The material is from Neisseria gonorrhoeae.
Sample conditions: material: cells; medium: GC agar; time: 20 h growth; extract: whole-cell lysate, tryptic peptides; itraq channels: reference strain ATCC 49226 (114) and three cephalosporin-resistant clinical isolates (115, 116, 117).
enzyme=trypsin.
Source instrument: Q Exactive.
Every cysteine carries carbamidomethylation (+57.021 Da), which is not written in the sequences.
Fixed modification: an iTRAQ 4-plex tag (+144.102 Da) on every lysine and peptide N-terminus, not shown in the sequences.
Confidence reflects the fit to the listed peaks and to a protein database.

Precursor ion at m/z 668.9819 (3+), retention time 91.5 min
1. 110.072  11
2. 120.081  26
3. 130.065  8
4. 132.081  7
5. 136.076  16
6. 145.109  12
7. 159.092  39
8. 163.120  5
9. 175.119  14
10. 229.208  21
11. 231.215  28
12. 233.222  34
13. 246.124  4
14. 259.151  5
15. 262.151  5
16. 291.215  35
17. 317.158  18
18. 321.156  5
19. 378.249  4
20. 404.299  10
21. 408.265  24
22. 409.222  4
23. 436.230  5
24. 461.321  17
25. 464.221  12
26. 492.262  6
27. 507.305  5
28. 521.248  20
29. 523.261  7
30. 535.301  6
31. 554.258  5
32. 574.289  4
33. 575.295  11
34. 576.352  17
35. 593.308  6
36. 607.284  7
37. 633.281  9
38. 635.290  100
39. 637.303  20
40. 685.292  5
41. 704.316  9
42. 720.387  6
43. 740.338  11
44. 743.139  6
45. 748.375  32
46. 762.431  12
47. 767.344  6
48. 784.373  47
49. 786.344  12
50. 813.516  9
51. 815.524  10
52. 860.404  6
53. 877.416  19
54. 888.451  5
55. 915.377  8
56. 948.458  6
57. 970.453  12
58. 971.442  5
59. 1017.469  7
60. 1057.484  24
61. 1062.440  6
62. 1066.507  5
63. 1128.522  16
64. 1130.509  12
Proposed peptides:
1. GDFGNLEASWFNNAYR 0.99
Modified residues: only the fixed ones | Share of listed intensity explained: 51% | Bonds covered: 12 of 15 | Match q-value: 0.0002 | Measured neutral mass: 2003.924 Da | Residues whose order the peaks leave open: G1-D2, F3-G4, A14-Y15
Assigned peaks:
1. 110.072  11 = n/a
2. 120.081  26 = Imm-F
3. 130.065  8 = n/a
4. 132.081  7 = n/a
5. 136.076  16 = Imm-Y
6. 145.109  12 = whole tag
7. 159.092  39 = Imm-W
8. 163.120  5 = n/a
9. 175.119  14 = y1
10. 229.208  21 = n/a
11. 231.215  28 = n/a
12. 233.222  34 = n/a
13. 246.124  4 = n/a
14. 259.151  5 = n/a
15. 262.151  5 = n/a
16. 291.215  35 = n/a
17. 317.158  18 = b2
18. 321.156  5 = y2-NH3
19. 378.249  4 = n/a
20. 404.299  10 = n/a
21. 408.265  24 = n/a
22. 409.222  4 = y3
23. 436.230  5 = a3
24. 461.321  17 = n/a
25. 464.221  12 = n/a
26. 492.262  6 = n/a
27. 507.305  5 = n/a
28. 521.248  20 = b4
29. 523.261  7 = y4
30. 535.301  6 = n/a
31. 554.258  5 = n/a
32. 574.289  4 = n/a
33. 575.295  11 = n/a
34. 576.352  17 = n/a
35. 593.308  6 = n/a
36. 607.284  7 = n/a
37. 633.281  9 = n/a
38. 635.290  100 = b5
39. 637.303  20 = y5
40. 685.292  5 = n/a
41. 704.316  9 = n/a
42. 720.387  6 = n/a
43. 740.338  11 = n/a
44. 743.139  6 = n/a
45. 748.375  32 = b6
46. 762.431  12 = n/a
47. 767.344  6 = y6-NH3
48. 784.373  47 = y6
49. 786.344  12 = n/a
50. 813.516  9 = n/a
51. 815.524  10 = n/a
52. 860.404  6 = n/a
53. 877.416  19 = b7
54. 888.451  5 = n/a
55. 915.377  8 = n/a
56. 948.458  6 = b8
57. 970.453  12 = y7
58. 971.442  5 = n/a
59. 1017.469  7 = b9-H2O
60. 1057.484  24 = y8
61. 1062.440  6 = n/a
62. 1066.507  5 = n/a
63. 1128.522  16 = y9
64. 1130.509  12 = n/a